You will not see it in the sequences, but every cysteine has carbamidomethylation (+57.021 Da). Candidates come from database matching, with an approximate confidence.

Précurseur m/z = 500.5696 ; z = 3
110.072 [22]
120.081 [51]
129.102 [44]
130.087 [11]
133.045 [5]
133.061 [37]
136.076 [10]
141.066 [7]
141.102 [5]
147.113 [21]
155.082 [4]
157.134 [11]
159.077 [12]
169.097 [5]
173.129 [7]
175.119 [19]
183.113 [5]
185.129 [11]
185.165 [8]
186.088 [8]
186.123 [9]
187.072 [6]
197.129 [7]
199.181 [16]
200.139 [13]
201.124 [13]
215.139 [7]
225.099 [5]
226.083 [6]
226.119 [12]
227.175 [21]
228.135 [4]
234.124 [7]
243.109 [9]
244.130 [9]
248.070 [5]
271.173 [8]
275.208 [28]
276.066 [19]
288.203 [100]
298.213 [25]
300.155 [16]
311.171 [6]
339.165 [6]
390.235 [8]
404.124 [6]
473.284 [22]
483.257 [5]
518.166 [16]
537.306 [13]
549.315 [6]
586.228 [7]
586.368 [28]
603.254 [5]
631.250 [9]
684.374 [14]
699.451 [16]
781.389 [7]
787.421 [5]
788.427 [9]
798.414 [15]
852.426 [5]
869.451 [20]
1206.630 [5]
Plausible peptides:
  DCQNIANFFDKK (almost certain, 99%)
Mods: only the fixed ones
Calculated monoisotopic mass: 1498.6875 Da
Precursor error: -0.3 ppm
Explained intensity: 35%
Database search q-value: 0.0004
Measured neutral mass: 1498.687 Da
Order not fixed by the main ion series: D1-C2
Identified fragments: F immonium (120.081), y1-18 (129.102), y2 (275.208), y1 (147.113), y7 (869.451), b2 (276.066), b4 (518.166), y6 (798.414), y5 (684.374), y4 (537.306), y1-17 (130.087), b5 (631.250), y3 (390.235), y6-17 (781.389), b3 (404.124), y8-17^2 (483.257), a2 (248.070), a5 (603.254), y7-17 (852.426), y10-18 (1206.630)

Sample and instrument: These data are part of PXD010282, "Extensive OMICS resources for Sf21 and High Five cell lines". Species in the dataset: Spodoptera frugiperda and Trichoplusia ni. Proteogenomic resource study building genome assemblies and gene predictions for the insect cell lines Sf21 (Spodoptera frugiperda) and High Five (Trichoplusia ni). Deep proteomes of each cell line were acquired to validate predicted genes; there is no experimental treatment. Recorded for this sample: strain: Sf21; material: cells; extract: tryptic peptides, high pH reversed-phase prefractionated; method: MaxQuant Andromeda peak list, HCD FTMS. The enzyme used for digestion was trypsin. Note that fragments of known charge are reported as if singly charged.